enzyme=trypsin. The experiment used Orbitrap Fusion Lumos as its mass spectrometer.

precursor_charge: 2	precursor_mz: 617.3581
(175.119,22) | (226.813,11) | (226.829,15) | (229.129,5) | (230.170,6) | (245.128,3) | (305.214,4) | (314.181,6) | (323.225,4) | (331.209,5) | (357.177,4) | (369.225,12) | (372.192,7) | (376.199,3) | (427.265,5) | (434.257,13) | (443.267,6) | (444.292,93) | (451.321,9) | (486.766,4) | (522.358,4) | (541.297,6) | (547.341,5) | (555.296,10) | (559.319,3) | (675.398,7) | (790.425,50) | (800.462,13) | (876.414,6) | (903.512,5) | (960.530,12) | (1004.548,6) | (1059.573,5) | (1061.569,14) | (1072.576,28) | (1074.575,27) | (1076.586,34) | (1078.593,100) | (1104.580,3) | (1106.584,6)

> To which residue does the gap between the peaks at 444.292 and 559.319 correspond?
Here the gap is 115.027, a match for aspartate (D) with its residue mass of 115.027.

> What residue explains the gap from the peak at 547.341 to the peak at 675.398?
Measured gap 128.057 versus residue mass 128.059: a match to glutamine (Q).

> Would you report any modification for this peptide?
Yes; a TMTpro tag on the N-terminus.

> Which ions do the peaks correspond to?
* 175.119 = y1
* 331.209 = y3
* 444.292 = y4
* 559.319 = y5
* 800.462 = y7
* 434.257 = b1
* 547.341 = b2
* 675.398 = b3
* 790.425 = b4
* 903.512 = b5
* 960.530 = b6
* 314.181 = y3-NH3
* 427.265 = y4-NH3
* 357.177 = int(LQD)
* 305.214 = intact tag

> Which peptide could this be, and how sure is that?
[TMTpro]-ELQDIGVR, almost certain, 99%

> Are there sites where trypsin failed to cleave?
There are none.

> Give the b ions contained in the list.
b1, b2, b3, b4, b5 and b6.

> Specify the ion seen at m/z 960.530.
m/z 960.530 is due to b6, that is, the first 6 residues (ELQDIG), charge 1+.